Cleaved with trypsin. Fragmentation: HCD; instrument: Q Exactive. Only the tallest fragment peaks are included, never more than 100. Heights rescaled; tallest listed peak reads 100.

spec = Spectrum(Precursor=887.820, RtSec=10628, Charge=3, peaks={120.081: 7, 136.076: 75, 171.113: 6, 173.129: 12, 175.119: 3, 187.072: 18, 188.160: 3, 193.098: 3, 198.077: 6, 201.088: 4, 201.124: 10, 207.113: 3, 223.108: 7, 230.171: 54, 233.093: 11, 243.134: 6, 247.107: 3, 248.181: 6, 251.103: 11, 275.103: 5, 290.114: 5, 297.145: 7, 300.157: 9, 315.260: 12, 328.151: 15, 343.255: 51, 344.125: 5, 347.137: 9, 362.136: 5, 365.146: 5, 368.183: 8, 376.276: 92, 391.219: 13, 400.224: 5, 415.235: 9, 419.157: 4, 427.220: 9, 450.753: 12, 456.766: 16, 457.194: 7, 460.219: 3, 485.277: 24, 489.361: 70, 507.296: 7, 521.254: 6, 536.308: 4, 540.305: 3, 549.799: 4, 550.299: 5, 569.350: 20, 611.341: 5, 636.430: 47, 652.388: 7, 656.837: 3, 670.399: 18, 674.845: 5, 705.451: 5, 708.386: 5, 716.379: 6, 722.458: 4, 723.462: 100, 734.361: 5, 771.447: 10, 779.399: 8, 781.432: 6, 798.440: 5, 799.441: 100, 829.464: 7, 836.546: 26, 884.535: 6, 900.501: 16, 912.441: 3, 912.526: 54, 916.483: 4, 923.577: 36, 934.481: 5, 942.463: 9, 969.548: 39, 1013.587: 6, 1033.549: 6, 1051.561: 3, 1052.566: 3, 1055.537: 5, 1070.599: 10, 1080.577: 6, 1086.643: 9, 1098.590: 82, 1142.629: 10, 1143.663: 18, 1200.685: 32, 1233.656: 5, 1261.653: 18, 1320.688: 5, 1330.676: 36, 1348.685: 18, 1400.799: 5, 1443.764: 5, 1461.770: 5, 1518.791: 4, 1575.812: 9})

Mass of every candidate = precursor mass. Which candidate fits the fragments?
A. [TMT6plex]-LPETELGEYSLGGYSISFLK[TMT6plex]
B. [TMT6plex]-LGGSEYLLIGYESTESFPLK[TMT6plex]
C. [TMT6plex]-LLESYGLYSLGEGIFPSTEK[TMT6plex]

[TMT6plex]-LPETELGEYSLGGYSISFLK[TMT6plex] (A).

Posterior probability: 99%
Fragment matches:
723.462,y4
799.441,b5
376.276,y1
1098.590,b8
136.076,Imm-Y
489.361,y2
230.171,whole tag
912.526,b6
343.255,b1
636.430,y3
969.548,b7
923.577,y6
1330.676,b10-H2O
1200.685,y9
836.546,y5
569.350,b3
187.072,internal GE
670.399,b4
1143.663,y8
1348.685,b10
1261.653,b9
328.151,internal PET
315.260,a1
173.129,internal SL-CO
233.093,internal YS-H2O
251.103,internal YS
1070.599,a8
201.124,internal SL
771.447,a5
300.157,internal ELG
1086.643,y7
1575.812,b13
223.108,internal YS-CO
457.194,internal PETE
120.081,Imm-F
652.388,b4-H2O
1080.577,b8-H2O
171.113,internal LG
781.432,b5-H2O
884.535,a6
243.134,internal EL
1400.799,y11
1320.688,a10
705.451,y4-H2O
1461.770,b11
1233.656,a9
1443.764,b11-H2O
365.146,internal GGYS
1518.791,b12